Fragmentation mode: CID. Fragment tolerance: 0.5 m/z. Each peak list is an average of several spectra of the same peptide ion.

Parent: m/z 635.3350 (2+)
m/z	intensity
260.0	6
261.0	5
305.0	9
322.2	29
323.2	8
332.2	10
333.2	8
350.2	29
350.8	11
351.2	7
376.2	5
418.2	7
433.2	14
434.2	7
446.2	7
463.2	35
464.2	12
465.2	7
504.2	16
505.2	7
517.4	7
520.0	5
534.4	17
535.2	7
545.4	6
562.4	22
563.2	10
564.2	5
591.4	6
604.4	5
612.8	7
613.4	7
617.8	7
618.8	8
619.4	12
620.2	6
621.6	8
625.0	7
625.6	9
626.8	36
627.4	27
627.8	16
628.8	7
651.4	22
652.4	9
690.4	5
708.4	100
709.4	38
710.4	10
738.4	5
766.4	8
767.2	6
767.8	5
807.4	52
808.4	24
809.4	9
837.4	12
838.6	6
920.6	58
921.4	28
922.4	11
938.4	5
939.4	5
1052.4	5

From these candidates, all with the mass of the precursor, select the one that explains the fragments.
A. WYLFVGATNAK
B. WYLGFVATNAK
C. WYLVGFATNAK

C, which is WYLVGFATNAK.

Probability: 99%
Peak annotations:
a2+ 322.2
y3+ or b2-H2O+ 332.2
b2+ 350.2
y4+ 433.2
b3+ 463.2
b3+ 13C 464.2
y5+ 504.2
y5+ 13C 505.2
a4+ 534.4
b4+ 562.4
a5+ 591.4
b5+ 619.4
parent-H2O++ 626.8
y6+ 651.4
y6+ 13C 652.4
y7-H2O+ 690.4
y7+ 708.4
y7+ 13C 709.4
a6+ 738.4
b6+ 766.4
y8+ 807.4
y8+ 13C 808.4
b7+ 837.4
b7+ 13C 838.6
y9+ 920.6
y9+ 13C 921.4
b8+ 938.4
b9+ 1052.4